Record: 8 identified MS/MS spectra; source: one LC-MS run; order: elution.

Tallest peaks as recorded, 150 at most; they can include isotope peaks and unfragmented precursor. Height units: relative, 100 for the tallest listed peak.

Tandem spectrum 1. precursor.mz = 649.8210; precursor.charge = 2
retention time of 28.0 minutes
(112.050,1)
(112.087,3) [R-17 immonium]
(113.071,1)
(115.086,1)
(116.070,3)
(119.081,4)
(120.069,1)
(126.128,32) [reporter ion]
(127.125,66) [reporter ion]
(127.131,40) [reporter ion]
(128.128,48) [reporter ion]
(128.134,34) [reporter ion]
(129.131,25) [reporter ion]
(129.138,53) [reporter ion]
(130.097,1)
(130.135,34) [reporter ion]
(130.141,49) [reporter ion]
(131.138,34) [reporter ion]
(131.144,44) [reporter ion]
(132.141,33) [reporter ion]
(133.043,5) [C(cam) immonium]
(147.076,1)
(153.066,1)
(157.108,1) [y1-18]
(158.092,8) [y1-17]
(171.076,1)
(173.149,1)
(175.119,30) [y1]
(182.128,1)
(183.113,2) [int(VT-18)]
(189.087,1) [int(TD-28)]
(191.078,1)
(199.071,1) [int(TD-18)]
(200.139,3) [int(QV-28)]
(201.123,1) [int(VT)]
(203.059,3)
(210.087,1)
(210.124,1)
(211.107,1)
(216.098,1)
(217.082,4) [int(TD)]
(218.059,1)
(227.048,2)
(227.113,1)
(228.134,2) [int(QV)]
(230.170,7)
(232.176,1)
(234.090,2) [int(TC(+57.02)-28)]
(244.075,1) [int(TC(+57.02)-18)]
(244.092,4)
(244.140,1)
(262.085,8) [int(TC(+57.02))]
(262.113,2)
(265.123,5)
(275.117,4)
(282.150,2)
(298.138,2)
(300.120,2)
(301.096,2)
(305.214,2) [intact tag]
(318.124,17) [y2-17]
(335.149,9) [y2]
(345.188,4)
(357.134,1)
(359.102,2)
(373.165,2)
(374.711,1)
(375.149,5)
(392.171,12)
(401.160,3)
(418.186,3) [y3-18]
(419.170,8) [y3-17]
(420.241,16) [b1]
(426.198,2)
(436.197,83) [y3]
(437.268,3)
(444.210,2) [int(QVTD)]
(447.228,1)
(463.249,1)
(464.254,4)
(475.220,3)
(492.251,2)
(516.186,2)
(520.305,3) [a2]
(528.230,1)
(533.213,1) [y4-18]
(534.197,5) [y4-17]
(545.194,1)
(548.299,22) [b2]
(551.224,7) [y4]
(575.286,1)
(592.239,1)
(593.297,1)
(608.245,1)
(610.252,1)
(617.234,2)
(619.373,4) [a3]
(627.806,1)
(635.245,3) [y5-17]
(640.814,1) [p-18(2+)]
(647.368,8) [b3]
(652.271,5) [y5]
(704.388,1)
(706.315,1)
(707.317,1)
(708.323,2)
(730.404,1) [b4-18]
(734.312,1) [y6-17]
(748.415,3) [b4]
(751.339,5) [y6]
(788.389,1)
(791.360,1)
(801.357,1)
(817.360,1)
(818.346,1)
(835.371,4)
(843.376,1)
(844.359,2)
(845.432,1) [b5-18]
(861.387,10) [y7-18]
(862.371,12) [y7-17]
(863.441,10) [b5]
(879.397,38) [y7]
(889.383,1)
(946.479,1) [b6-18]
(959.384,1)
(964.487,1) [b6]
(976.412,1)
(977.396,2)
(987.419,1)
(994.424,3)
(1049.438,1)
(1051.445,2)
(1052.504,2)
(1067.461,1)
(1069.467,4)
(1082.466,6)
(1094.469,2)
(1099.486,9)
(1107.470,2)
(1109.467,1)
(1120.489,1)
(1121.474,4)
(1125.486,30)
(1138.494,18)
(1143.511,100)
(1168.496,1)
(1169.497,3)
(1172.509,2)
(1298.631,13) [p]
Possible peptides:
1. (+304.21)-DQVTDTC(+57.02)R, 99%

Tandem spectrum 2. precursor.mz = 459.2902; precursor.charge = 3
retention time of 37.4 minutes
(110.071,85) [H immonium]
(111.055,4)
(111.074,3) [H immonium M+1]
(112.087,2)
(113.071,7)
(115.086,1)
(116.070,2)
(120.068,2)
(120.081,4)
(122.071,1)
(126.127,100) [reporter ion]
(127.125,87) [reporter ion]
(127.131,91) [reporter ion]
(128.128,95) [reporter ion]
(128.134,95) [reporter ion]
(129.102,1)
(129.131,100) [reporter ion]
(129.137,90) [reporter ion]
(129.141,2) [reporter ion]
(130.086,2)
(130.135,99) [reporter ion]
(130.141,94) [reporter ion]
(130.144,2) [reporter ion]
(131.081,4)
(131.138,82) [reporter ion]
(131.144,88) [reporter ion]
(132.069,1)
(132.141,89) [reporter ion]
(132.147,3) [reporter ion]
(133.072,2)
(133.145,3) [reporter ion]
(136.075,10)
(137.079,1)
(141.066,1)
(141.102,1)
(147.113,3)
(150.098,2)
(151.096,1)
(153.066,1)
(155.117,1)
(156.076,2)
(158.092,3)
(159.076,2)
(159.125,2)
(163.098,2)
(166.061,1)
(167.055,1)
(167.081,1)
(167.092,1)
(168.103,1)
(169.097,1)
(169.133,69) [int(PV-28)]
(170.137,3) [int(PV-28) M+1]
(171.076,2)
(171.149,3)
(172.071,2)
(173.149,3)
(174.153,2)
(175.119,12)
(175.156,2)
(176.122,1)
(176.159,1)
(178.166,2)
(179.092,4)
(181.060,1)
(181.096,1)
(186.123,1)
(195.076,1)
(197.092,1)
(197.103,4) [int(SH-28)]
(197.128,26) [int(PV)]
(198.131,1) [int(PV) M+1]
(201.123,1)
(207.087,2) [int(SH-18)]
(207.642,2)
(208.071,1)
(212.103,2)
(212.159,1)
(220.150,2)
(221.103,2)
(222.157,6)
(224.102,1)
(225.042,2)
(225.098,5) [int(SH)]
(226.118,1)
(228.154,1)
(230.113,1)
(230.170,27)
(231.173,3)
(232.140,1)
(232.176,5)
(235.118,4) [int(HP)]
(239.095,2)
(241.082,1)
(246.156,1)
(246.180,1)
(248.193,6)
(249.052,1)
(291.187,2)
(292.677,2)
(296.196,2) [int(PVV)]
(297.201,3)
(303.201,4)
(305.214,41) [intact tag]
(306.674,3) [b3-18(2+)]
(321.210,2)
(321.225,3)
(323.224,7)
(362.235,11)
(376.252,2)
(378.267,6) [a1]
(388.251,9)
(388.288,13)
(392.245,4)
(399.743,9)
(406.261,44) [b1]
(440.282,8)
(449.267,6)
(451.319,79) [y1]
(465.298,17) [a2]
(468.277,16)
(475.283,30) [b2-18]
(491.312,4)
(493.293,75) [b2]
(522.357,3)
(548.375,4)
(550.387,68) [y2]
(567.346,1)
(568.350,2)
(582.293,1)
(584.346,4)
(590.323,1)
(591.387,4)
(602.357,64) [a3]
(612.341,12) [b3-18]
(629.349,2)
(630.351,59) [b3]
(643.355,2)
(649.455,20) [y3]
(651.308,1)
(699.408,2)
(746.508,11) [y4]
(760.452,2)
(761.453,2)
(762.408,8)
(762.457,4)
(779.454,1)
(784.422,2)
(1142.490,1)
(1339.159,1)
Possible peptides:
1. (+304.21)-TSHPVVK(+304.21), 99%

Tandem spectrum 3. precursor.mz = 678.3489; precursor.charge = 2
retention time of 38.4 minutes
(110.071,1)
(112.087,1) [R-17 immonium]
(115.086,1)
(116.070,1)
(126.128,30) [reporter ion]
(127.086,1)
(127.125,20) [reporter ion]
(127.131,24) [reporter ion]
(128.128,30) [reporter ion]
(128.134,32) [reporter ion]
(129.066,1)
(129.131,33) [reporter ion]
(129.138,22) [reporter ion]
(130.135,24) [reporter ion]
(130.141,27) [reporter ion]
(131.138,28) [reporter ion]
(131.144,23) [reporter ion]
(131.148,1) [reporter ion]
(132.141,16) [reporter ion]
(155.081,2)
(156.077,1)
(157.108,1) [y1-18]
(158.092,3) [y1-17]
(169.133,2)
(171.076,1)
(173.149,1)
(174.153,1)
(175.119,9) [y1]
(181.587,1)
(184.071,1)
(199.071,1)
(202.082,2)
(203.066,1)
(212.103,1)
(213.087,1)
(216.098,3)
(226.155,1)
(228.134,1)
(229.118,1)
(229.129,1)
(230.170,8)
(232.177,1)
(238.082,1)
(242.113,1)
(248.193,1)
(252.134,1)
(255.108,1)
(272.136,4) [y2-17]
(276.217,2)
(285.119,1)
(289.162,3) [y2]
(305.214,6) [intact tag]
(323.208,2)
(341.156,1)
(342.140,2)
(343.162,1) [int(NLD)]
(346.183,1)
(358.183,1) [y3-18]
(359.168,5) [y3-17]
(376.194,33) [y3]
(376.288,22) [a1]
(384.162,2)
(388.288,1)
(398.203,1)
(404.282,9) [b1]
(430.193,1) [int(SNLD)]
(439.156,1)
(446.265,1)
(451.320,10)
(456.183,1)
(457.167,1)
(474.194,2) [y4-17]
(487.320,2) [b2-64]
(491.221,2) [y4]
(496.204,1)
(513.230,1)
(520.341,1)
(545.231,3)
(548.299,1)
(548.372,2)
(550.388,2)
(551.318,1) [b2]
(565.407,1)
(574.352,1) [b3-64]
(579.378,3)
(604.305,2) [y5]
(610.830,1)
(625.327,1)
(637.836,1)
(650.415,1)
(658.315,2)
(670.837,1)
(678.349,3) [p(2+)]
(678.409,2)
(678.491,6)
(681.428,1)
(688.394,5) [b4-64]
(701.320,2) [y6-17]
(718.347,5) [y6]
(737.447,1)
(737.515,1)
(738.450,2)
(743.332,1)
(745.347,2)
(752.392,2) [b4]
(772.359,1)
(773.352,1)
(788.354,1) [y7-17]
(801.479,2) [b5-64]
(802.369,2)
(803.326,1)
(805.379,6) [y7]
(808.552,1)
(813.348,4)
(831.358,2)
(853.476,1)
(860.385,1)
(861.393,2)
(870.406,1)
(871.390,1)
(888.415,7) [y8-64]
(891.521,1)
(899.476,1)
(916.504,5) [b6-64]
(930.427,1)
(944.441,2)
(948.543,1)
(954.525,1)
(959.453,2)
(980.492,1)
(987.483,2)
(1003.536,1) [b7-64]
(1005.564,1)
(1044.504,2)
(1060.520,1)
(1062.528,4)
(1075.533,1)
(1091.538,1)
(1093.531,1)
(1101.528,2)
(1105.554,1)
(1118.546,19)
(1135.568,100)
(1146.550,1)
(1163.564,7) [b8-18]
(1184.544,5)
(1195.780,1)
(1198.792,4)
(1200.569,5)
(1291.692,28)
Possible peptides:
1. (+304.21)-VM(+15.99)SNLDSNR, 99%

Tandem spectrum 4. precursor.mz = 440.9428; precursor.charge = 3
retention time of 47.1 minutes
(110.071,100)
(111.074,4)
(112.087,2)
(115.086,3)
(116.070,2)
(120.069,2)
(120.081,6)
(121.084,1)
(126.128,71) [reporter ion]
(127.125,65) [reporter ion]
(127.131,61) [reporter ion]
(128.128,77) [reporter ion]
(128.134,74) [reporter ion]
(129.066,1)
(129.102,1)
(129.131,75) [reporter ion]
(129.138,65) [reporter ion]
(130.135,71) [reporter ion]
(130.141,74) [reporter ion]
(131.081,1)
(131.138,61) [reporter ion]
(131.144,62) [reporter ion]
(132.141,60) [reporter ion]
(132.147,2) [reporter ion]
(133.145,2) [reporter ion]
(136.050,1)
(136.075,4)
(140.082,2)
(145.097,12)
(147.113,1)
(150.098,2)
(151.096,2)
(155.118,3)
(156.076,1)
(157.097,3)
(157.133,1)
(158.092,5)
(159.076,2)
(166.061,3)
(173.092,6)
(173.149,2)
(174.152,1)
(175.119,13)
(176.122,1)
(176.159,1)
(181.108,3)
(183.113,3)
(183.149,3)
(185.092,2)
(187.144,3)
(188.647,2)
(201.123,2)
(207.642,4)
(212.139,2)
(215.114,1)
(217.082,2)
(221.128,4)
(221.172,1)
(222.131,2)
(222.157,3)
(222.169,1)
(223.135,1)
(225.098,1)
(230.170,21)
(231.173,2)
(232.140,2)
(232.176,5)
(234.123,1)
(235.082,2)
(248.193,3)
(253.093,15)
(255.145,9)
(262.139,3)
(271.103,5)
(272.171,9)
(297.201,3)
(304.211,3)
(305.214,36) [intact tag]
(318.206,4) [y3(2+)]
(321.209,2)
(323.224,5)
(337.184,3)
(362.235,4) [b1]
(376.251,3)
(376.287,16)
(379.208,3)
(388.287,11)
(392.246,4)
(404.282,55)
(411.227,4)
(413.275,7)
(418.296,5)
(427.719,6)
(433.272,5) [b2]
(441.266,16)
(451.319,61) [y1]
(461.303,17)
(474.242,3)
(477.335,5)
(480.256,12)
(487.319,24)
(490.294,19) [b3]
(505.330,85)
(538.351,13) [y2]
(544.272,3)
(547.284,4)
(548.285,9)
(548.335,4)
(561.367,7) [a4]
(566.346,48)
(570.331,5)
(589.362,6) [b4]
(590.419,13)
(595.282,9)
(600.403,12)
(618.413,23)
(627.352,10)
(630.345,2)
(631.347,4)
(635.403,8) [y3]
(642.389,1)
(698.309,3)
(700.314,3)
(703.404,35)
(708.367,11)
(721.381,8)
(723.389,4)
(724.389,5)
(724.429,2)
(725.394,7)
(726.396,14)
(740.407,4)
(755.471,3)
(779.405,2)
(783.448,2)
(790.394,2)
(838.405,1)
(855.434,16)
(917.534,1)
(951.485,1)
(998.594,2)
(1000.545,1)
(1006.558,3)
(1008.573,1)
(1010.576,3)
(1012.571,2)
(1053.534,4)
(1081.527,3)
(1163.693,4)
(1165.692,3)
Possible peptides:
1. (+304.21)-GAGVPPSK(+304.21), 90%

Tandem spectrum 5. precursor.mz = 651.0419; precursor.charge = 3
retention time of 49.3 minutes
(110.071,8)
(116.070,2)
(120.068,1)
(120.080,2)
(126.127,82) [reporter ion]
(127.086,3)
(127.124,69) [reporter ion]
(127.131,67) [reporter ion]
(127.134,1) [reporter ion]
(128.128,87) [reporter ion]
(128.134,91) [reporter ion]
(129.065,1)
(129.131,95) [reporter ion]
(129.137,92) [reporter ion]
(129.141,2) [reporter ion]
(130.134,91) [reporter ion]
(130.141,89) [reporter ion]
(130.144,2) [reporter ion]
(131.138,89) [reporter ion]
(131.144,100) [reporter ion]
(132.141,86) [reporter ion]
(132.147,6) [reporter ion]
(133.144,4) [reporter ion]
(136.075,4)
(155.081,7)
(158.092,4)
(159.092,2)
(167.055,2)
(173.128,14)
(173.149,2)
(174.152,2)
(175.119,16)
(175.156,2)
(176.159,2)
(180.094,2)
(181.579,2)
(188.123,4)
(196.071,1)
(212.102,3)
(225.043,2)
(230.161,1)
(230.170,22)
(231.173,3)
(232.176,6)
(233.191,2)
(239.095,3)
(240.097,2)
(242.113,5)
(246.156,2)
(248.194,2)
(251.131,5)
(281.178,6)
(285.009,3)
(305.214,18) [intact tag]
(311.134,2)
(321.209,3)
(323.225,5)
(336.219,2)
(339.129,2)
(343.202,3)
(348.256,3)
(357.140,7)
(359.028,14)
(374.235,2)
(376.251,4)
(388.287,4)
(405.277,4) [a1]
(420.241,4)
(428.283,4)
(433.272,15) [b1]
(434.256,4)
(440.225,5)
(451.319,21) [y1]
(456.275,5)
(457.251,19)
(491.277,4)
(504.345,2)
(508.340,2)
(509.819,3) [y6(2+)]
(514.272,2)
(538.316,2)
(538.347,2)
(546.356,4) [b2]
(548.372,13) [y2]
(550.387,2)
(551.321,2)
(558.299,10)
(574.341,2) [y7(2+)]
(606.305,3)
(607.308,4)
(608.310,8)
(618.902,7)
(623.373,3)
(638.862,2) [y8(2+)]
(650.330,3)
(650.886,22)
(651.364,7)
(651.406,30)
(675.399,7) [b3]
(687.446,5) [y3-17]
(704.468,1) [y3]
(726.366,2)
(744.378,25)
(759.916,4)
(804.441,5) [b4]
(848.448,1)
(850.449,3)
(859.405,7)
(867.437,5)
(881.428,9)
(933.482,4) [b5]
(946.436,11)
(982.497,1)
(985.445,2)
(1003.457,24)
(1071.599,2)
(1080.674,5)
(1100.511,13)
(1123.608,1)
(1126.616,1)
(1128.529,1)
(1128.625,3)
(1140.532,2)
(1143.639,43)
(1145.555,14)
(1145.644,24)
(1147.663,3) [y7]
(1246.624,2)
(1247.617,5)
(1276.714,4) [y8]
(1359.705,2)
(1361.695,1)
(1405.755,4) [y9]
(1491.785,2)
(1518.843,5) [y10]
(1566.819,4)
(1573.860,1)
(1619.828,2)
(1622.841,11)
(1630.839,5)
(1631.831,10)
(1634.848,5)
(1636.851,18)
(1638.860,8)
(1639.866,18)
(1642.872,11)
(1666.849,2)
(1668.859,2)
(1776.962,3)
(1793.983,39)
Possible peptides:
1. (+304.21)-QLEEEQSVRPK(+304.21), 90%

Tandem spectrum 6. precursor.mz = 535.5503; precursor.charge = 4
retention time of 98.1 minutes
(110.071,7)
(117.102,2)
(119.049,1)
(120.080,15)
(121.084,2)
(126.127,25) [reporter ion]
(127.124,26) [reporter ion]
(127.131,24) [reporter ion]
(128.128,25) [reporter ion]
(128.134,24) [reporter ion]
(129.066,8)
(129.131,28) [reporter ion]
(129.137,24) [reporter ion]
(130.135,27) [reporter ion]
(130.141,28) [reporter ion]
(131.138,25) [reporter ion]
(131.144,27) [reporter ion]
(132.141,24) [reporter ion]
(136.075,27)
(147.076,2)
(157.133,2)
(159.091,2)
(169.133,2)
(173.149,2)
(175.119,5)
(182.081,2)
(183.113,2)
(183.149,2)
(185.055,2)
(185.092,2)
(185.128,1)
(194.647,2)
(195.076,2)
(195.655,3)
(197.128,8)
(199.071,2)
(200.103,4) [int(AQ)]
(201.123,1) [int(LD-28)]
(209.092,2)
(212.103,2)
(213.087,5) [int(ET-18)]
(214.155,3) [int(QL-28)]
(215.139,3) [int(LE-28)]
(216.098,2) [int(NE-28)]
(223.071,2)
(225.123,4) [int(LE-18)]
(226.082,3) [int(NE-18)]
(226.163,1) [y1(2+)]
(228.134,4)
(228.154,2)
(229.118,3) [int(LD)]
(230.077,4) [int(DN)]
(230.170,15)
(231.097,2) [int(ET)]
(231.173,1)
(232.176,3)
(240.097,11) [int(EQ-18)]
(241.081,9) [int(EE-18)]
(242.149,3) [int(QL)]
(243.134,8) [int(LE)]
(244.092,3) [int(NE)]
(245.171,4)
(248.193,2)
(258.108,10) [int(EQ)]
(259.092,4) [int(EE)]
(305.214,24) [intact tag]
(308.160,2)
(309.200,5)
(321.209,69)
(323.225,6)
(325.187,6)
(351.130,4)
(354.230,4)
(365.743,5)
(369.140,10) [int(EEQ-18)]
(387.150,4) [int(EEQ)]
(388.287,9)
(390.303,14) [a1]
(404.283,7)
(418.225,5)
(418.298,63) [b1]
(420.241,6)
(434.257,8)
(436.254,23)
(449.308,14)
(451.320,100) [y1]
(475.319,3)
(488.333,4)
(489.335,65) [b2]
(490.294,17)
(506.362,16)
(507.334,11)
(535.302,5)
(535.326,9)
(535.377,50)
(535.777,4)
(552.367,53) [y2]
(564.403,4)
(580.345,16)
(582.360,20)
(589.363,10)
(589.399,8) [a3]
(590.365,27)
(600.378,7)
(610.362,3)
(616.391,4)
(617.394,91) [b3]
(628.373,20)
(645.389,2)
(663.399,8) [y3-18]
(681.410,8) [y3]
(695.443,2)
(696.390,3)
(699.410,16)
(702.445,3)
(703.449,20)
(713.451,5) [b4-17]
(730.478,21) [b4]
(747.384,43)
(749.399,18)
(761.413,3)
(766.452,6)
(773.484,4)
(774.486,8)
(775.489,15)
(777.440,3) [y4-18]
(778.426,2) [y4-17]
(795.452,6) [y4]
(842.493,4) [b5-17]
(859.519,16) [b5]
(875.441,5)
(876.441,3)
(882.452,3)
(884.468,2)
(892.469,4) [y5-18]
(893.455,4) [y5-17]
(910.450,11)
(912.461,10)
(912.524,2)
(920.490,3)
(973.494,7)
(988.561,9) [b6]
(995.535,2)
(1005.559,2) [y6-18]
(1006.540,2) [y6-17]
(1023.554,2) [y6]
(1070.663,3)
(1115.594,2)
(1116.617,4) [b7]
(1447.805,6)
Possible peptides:
1. (+304.21)-IAQLEEQLDNETK(+304.21), 99%

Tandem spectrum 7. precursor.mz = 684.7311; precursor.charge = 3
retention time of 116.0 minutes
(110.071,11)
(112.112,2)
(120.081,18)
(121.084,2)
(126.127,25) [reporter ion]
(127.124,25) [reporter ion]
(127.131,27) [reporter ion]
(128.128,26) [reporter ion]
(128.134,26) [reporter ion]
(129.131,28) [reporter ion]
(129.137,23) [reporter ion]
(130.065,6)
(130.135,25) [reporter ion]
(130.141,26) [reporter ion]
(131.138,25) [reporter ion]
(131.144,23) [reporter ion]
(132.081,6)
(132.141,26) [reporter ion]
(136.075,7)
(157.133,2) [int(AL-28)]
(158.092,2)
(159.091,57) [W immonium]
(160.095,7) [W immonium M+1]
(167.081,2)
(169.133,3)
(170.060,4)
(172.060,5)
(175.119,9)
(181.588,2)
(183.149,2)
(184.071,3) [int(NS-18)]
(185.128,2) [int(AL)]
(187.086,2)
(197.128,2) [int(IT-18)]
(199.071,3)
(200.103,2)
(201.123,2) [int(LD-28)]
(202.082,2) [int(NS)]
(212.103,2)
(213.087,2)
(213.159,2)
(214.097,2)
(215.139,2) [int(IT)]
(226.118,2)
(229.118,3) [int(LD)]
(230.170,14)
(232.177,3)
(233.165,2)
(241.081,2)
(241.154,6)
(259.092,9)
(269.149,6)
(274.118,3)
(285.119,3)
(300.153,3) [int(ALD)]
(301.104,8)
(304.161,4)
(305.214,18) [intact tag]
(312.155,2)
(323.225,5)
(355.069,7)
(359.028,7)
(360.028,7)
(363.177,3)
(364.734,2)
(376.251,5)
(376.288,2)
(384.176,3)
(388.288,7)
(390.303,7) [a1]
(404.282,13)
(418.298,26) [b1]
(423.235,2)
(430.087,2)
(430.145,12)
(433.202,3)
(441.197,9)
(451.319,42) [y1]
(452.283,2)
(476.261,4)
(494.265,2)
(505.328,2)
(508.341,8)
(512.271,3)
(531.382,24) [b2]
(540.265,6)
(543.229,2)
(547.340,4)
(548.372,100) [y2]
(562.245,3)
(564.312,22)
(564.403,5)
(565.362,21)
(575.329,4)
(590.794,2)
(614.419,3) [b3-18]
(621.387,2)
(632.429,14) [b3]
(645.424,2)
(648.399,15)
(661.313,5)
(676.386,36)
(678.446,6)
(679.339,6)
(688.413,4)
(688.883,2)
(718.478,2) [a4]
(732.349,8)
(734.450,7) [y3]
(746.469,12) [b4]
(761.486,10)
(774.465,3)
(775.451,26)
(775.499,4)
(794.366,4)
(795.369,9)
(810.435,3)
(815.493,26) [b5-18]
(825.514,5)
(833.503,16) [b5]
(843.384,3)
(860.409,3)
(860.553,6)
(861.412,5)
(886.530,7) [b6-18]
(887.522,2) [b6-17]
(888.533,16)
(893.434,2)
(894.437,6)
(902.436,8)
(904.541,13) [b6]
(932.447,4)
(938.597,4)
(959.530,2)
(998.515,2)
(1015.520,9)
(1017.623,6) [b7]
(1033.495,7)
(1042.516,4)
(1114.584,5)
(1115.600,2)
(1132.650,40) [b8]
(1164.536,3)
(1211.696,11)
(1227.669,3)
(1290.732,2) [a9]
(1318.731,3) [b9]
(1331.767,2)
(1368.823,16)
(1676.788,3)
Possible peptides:
1. (+304.21)-IITNSALDWWPK(+304.21), 99%
Apparently also in the isolation window: (+304.21)-IEEVLMTAQAVEEER (3+, m/z 684.36): y1 175.119, y2 304.161, y3 433.202, b2 547.340, y4 562.245, y5 661.313, b3 676.386, y6 732.349, b4 775.451, y7 860.409, b5 888.533

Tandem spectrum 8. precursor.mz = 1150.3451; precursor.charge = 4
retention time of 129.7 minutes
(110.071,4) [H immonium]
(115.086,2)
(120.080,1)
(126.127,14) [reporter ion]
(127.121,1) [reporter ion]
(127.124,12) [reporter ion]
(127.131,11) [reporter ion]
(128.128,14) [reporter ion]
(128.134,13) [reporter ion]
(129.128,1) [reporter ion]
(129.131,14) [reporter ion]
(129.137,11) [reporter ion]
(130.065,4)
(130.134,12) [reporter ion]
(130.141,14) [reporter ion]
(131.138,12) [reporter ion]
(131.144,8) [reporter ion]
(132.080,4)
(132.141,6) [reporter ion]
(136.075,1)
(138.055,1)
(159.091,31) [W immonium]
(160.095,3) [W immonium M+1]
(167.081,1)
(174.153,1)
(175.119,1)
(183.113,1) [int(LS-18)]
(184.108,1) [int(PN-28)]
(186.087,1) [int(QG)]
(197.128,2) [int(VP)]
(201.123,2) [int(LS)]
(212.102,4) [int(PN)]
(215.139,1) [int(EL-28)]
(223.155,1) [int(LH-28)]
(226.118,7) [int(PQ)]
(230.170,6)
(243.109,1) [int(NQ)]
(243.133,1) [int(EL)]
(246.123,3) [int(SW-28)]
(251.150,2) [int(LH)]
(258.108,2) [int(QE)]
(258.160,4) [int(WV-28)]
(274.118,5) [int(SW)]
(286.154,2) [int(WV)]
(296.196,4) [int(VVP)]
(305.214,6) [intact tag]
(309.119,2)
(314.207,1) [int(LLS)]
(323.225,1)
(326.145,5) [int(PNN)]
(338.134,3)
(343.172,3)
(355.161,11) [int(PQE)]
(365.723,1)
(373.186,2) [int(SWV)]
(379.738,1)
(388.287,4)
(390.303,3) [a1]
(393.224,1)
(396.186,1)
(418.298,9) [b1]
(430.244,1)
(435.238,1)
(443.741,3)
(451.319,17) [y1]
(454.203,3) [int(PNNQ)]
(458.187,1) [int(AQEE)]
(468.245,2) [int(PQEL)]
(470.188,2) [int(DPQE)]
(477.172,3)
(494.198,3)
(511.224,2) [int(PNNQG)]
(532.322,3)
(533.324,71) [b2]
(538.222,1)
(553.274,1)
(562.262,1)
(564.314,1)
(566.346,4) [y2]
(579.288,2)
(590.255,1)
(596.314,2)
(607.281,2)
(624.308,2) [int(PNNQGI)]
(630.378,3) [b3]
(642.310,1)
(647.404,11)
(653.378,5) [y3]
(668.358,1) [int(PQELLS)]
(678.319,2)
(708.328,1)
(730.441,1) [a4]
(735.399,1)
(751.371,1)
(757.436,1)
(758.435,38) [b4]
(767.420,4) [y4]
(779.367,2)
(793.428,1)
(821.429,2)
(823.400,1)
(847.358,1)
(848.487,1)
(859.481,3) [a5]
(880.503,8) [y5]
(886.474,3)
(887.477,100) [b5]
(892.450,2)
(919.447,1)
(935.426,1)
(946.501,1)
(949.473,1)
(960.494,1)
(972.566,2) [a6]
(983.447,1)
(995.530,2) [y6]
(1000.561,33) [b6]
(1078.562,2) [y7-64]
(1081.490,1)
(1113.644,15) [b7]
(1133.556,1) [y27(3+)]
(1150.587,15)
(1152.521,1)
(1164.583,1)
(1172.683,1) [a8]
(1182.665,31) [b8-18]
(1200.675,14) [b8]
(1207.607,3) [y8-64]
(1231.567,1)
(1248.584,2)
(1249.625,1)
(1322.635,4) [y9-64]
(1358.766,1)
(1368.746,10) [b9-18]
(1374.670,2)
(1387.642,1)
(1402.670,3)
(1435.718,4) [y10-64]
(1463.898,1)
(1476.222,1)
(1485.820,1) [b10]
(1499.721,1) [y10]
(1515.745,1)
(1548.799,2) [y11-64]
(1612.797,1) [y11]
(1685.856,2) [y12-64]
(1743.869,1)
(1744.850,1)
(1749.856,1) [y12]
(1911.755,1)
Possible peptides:
1. (+304.21)-LDPQELLSWVVPNNQGIAQEEALHLIDEM(+15.99)DLNSDK(+304.21), 90%

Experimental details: This sample is of Mus musculus origin. Experimental condition: material: chondrocytes; extract: total protein (unenriched); fraction: 09. Digest: trypsin. Instrument | Orbitrap Fusion Lumos.